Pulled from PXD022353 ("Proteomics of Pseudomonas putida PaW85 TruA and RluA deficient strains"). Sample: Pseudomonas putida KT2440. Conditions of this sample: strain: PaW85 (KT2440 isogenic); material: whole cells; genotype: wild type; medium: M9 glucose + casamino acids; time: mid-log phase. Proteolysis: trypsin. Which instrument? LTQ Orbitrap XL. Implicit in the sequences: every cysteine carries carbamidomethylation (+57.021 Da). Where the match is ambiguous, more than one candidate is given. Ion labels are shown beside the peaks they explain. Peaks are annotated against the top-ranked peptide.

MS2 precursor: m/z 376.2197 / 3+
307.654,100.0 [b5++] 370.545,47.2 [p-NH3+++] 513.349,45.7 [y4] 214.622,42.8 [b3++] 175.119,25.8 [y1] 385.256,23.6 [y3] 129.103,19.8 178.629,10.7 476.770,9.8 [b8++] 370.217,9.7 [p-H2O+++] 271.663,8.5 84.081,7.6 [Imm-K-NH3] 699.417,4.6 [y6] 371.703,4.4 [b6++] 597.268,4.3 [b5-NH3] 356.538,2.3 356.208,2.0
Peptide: RRDADKPLR (firm, 99%)
Formula: C46H83N19O14 | Mass error: +0.5 ppm | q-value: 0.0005 | From protein: DNA-directed RNA polymerase subunit beta' (rpoC, Q88QP1) | Position in protein: 1372-1380